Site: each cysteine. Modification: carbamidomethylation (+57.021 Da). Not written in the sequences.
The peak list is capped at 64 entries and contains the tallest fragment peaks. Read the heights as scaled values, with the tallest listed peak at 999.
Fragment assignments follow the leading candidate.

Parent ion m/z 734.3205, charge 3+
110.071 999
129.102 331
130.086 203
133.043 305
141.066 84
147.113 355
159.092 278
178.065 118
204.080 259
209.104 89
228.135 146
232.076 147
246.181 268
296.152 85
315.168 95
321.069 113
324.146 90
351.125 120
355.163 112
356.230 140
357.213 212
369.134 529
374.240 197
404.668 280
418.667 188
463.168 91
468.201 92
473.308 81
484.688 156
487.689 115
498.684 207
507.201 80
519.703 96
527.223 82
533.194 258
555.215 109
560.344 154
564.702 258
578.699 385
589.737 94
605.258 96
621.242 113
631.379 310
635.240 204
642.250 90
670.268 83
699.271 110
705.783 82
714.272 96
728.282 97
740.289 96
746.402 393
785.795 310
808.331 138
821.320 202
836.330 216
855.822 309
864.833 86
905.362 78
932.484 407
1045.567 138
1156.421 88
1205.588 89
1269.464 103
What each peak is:
110.071: imm. H
129.102: y1-H2O
130.086: y1-NH3
133.043: a1
147.113: y1
159.092: imm. W
204.080: a2
209.104: int AH
228.135: int VQ
232.076: b2
246.181: y2
296.152: int HW-CO
315.168: int SVQ
321.069: int CC
324.146: int HW
351.125: b3-H2O
356.230: y3-H2O
357.213: y3-NH3
369.134: b3
374.240: y3
418.667: b7^2
468.201: int HWSG
473.308: y4
498.684: b8^2
527.223: a4
555.215: b4
560.344: y5
578.699: b9^2
631.379: y6
635.240: b10^2
642.250: b5
699.271: b6
728.282: b11^2
746.402: y7
785.795: b12^2
808.331: a7
821.320: b13^2
836.330: b7
855.822: b14-H2O^2
864.833: b14^2
905.362: b15-H2O^2
932.484: y8
1045.567: y9
1205.588: y10
1269.464: b10
Candidates:
1. CAHWSGHCCLWDASVQVK: 0.99
Formula: C94H137N29O27S3
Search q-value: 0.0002
Source protein: Uromodulin (UMOD, P07911)
Taxon: Homo sapiens
Measured neutral mass: 2199.940 Da
Specificity: one end was not made by the enzyme
Order taken from the database: C1-A2

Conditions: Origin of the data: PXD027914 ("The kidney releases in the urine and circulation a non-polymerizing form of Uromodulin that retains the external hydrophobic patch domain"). The material is from Homo sapiens. Recorded for this sample: material: urine; method: Orbitrap Exploris 480, FAIMS 3 compensation voltages, 180 min gradient. Digestion: trypsin. The data were collected using HCD fragmentation.